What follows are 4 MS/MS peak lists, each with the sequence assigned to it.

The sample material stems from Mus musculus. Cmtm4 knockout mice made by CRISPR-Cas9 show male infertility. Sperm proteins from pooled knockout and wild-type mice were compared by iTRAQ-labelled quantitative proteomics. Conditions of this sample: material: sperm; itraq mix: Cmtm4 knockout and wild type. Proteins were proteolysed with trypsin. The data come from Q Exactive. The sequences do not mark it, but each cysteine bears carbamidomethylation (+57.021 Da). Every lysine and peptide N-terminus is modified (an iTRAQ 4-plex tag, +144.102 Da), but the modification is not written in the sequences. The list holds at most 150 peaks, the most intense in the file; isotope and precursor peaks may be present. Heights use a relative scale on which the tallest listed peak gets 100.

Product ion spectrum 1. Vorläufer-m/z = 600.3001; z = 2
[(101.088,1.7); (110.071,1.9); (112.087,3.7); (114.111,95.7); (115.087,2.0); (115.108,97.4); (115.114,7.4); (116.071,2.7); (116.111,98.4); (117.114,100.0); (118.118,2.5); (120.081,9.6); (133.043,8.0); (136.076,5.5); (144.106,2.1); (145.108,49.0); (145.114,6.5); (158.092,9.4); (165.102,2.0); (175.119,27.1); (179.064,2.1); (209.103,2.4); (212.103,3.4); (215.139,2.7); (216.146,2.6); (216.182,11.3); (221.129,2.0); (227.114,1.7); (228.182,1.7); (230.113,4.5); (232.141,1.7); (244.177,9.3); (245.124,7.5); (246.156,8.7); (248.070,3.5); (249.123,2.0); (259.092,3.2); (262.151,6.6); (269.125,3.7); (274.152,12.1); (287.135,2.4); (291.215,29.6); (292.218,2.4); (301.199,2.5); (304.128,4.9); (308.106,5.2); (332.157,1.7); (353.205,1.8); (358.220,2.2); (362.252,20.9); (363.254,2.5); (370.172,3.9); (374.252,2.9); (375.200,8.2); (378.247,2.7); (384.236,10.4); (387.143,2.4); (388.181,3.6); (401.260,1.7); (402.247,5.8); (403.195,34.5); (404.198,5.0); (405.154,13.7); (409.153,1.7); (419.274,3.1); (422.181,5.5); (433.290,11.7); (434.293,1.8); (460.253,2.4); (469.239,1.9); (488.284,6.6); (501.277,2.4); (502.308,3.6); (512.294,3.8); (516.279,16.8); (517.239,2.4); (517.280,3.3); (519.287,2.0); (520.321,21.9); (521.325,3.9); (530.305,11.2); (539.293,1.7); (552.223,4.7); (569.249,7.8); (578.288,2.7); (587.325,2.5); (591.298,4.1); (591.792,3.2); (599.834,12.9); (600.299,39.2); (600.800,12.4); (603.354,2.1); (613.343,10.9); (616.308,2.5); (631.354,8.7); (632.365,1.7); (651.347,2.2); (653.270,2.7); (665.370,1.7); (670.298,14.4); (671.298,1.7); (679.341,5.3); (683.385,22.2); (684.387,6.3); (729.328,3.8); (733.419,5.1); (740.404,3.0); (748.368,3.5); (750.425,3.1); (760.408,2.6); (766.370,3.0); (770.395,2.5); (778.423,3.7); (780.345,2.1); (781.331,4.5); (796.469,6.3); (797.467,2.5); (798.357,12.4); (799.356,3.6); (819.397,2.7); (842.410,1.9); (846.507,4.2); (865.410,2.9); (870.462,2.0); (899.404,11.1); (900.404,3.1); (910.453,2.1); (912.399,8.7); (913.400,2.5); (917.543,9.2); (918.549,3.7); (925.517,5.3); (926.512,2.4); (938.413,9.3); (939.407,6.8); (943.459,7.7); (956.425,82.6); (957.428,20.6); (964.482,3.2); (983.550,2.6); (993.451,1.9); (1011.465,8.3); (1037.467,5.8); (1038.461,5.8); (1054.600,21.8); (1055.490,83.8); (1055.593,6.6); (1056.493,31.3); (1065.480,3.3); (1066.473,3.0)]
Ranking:
1) VGTQTFCSR (99%)
Annotation: [(112.09, "imm. R-NH3"), (114.11, "reporter ion"), (115.11, "reporter ion"), (115.11, "reporter ion"), (116.11, "reporter ion"), (117.11, "reporter ion"), (118.12, "reporter ion M+1"), (120.08, "imm. F"), (133.04, "imm. C(cam)"), (145.11, "cleaved tag"), (158.09, "y1-NH3"), (175.12, "y1"), (216.18, "a1"), (244.18, "b1"), (245.12, "y2-NH3"), (262.15, "y2"), (269.13, "int(GTQ-H2O)"), (287.14, "int(GTQ)"), (301.20, "b2"), (374.25, "a3"), (384.24, "b3-H2O"), (388.18, "int(GTQT)"), (402.25, "b3"), (405.15, "y3-NH3"), (409.15, "int(TFC)"), (422.18, "y3"), (502.31, "a4"), (512.29, "b4-H2O"), (530.31, "b4"), (552.22, "y4-NH3"), (569.25, "y4"), (591.30, "prec-H2O++"), (591.79, "prec-NH3++"), (600.30, "prec++"), (600.80, "prec++ M+1"), (603.35, "a5"), (613.34, "b5-H2O"), (631.35, "b5"), (653.27, "y5-NH3"), (670.30, "y5"), (671.30, "y5 M+1"), (750.43, "a6"), (760.41, "b6-H2O"), (778.42, "b6"), (780.35, "y6-H2O"), (781.33, "y6-NH3"), (798.36, "y6"), (799.36, "y6 M+1"), (899.40, "y7"), (900.40, "y7 M+1"), (938.41, "y8-H2O"), (956.43, "y8"), (957.43, "y8 M+1")]

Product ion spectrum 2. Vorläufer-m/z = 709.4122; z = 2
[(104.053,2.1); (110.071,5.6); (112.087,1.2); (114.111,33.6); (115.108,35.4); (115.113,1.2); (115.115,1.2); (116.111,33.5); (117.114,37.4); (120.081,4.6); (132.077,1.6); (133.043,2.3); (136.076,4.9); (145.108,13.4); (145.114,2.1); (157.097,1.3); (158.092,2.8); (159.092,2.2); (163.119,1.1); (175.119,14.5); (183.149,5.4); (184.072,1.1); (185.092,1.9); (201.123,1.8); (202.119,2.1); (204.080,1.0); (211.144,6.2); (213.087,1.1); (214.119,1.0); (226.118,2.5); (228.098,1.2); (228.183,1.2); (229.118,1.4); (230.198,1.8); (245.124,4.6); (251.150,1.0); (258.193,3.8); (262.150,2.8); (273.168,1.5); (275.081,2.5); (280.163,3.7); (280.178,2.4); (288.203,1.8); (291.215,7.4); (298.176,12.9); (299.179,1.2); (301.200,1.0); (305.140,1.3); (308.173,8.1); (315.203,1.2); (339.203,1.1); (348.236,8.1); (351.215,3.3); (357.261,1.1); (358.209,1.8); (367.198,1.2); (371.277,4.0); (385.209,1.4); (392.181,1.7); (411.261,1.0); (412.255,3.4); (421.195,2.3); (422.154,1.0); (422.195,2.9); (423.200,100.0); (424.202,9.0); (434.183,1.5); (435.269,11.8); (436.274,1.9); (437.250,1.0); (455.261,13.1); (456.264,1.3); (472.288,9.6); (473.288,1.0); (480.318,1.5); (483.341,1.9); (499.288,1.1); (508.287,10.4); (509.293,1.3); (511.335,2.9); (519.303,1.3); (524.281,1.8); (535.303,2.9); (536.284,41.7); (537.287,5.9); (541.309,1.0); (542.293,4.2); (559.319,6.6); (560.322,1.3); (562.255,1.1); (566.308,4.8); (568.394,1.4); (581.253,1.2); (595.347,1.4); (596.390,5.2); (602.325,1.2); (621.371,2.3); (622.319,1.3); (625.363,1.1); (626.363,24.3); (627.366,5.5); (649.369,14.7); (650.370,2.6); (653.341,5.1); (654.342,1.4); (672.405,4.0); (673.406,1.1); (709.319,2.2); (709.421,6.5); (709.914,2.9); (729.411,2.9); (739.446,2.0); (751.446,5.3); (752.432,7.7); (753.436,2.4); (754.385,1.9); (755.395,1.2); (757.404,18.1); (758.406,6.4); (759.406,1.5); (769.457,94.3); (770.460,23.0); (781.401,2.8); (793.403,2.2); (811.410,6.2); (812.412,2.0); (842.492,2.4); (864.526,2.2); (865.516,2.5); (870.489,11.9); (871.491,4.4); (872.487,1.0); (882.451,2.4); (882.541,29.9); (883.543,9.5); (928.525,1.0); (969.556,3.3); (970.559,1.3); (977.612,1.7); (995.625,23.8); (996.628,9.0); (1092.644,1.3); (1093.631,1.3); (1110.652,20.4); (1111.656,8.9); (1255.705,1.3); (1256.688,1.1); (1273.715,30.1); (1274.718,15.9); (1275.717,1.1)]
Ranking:
1) YDILPLSPLSR (99%)
Annotation: [(112.09, "imm. R-NH3"), (114.11, "reporter ion"), (115.11, "reporter ion"), (115.11, "reporter ion"), (115.12, "reporter ion"), (116.11, "reporter ion"), (117.11, "reporter ion"), (136.08, "imm. Y"), (145.11, "cleaved tag"), (157.10, "int(SP-CO)"), (158.09, "y1-NH3"), (175.12, "y1"), (183.15, "int(LP-CO)"), (185.09, "int(SP)"), (201.12, "int(LS)"), (211.14, "int(LP)"), (229.12, "int(DI)"), (245.12, "y2-NH3"), (262.15, "y2"), (280.16, "y5++"), (280.18, "a1"), (298.18, "int(PLS)"), (299.18, "int(PLS) M+1"), (308.17, "b1"), (358.21, "y3-NH3"), (385.21, "int(SPLS)"), (411.26, "int(LPLS)"), (423.20, "b2"), (424.20, "b2 M+1"), (455.26, "y4-NH3"), (456.26, "y4-NH3 M+1"), (472.29, "y4"), (473.29, "y4 M+1"), (508.29, "a3"), (509.29, "a3 M+1"), (536.28, "b3"), (537.29, "b3 M+1"), (541.31, "y5-H2O"), (542.29, "y5-NH3"), (559.32, "y5"), (560.32, "y5 M+1"), (595.35, "int(PLSPLS)"), (621.37, "a4"), (649.37, "b4"), (650.37, "b4 M+1"), (672.41, "y6"), (673.41, "y6 M+1"), (751.45, "y7-H2O"), (752.43, "y7-NH3"), (753.44, "y7-NH3 M+1"), (769.46, "y7"), (770.46, "y7 M+1"), (864.53, "y8-H2O"), (865.52, "y8-NH3"), (882.54, "y8"), (883.54, "y8 M+1"), (928.53, "b7-H2O"), (977.61, "y9-H2O"), (995.63, "y9"), (996.63, "y9 M+1"), (1092.64, "y10-H2O"), (1093.63, "y10-NH3"), (1110.65, "y10"), (1111.66, "y10 M+1")]

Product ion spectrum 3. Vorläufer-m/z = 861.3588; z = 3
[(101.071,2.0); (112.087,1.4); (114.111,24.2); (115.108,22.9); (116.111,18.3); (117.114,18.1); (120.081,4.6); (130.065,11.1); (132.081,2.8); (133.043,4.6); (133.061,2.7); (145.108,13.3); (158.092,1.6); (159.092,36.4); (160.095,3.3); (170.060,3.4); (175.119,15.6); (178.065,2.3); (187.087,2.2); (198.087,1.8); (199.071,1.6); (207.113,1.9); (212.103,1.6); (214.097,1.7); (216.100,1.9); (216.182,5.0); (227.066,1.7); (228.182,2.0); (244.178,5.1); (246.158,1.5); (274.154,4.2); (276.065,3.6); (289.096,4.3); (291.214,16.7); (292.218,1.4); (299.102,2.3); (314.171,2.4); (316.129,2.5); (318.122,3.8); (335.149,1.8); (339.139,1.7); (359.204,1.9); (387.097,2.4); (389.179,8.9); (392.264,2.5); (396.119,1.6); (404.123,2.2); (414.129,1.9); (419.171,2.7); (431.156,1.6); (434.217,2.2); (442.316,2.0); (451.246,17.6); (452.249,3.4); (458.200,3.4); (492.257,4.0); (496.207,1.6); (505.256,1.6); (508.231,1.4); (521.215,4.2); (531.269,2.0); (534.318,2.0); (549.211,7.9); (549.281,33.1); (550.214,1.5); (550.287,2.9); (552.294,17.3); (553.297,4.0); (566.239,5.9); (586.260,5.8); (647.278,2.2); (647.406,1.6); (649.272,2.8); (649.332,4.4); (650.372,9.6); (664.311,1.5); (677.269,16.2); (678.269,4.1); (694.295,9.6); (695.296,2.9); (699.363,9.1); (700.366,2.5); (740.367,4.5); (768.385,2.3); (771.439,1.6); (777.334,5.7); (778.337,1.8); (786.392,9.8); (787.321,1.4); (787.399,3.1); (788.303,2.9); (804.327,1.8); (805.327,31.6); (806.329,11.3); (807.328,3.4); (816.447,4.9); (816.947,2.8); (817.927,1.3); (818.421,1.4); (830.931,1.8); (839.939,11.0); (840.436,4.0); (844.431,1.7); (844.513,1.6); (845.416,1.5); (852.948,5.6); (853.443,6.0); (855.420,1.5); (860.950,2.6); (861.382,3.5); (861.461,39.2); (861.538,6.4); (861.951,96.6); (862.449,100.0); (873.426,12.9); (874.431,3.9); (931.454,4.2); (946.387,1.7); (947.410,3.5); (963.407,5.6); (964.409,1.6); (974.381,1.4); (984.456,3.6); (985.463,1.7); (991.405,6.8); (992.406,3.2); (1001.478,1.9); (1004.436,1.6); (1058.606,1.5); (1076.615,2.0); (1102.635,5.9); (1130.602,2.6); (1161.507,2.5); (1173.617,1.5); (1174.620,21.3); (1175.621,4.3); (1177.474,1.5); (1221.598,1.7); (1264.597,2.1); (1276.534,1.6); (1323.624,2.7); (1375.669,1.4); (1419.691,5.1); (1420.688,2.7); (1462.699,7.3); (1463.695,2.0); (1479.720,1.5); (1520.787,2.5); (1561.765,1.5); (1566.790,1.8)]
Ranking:
1) EDCQQWWEDCQSSFTCK (99%)
Annotation: [(101.07, "imm. Q"), (114.11, "reporter ion"), (115.11, "reporter ion"), (116.11, "reporter ion"), (117.11, "reporter ion"), (120.08, "imm. F"), (133.04, "imm. C(cam)"), (145.11, "cleaved tag"), (159.09, "imm. W"), (160.10, "imm. W M+1"), (198.09, "int(QS-H2O)"), (216.10, "int(QS)"), (246.16, "a1"), (274.15, "b1"), (276.07, "int(DC)"), (289.10, "int(CQ)"), (291.21, "y1"), (292.22, "y1 M+1"), (316.13, "int(WE)"), (389.18, "b2"), (404.12, "int(DCQ)"), (431.16, "int(WED)"), (434.22, "y2-NH3"), (451.25, "y2"), (452.25, "y2 M+1"), (521.22, "a3"), (549.21, "b3"), (550.21, "b3 M+1"), (552.29, "y3"), (553.30, "y3 M+1"), (649.27, "a4"), (677.27, "b4"), (678.27, "b4 M+1"), (694.30, "y10-H2O++"), (699.36, "y4"), (700.37, "y4 M+1"), (768.39, "y5-H2O"), (777.33, "a5"), (778.34, "a5 M+1"), (786.39, "y5"), (787.32, "b5-H2O"), (787.40, "y5 M+1"), (788.30, "b5-NH3"), (805.33, "b5"), (806.33, "b5 M+1"), (807.33, "b5 M+2"), (855.42, "y6-H2O"), (873.43, "y6"), (874.43, "y6 M+1"), (963.41, "a6"), (964.41, "a6 M+1"), (974.38, "b6-NH3"), (984.46, "y7-NH3"), (985.46, "y7-NH3 M+1"), (991.41, "b6"), (992.41, "b6 M+1"), (1001.48, "y7"), (1161.51, "y8"), (1177.47, "b7"), (1276.53, "y9")]

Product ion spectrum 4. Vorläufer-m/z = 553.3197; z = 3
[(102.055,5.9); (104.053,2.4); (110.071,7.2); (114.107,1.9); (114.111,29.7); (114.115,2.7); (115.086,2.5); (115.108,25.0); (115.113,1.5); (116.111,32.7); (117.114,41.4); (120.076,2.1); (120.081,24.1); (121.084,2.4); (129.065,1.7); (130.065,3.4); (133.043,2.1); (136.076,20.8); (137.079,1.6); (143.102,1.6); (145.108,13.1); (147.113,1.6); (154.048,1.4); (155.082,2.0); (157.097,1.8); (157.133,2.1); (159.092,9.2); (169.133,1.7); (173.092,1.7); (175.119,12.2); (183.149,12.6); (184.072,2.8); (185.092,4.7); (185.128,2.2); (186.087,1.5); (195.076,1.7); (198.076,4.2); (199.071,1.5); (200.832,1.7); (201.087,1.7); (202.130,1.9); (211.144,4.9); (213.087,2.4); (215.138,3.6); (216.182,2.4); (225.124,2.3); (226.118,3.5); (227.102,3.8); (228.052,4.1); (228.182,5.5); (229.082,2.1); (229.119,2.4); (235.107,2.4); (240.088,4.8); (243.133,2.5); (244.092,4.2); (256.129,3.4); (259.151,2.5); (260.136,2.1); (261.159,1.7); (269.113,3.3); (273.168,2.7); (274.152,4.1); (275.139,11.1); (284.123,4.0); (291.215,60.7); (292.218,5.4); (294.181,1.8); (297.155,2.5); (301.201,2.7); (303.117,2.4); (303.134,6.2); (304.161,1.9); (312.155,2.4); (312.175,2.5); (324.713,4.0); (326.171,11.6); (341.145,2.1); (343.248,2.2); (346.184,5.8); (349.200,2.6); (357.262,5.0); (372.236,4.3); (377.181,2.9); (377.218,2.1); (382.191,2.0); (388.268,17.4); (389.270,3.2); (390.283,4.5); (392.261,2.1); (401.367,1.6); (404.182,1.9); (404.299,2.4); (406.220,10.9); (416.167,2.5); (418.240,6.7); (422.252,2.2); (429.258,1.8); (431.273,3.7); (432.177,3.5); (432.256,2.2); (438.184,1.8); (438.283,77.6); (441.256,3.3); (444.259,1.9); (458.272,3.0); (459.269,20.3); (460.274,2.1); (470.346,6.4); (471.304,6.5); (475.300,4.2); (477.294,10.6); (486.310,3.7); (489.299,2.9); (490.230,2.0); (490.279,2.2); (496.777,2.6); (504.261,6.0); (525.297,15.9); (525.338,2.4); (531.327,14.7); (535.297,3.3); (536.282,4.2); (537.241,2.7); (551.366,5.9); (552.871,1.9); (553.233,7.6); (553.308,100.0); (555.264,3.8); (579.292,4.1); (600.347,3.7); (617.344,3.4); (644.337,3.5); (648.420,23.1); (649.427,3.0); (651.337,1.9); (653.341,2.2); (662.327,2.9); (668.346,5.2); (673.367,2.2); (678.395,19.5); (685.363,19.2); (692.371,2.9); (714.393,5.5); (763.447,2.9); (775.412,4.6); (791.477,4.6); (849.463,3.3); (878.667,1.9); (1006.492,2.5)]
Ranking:
1) NSIPEPIDPLFK (99%)
Annotation: [(102.06, "imm. E"), (114.11, "reporter ion"), (114.11, "reporter ion"), (114.12, "reporter ion"), (115.11, "reporter ion"), (115.11, "reporter ion"), (116.11, "reporter ion"), (117.11, "reporter ion"), (120.08, "imm. F"), (121.08, "imm. F M+1"), (145.11, "cleaved tag"), (259.15, "b1"), (291.22, "y1"), (292.22, "y1 M+1"), (324.71, "y4++"), (326.17, "int(PID)"), (346.18, "b2"), (431.27, "a3"), (438.28, "y2"), (441.26, "b3-H2O"), (459.27, "b3"), (460.27, "b3 M+1"), (551.37, "y3"), (600.35, "y9++"), (648.42, "y4"), (649.43, "y4 M+1"), (685.36, "b5"), (763.45, "y5")]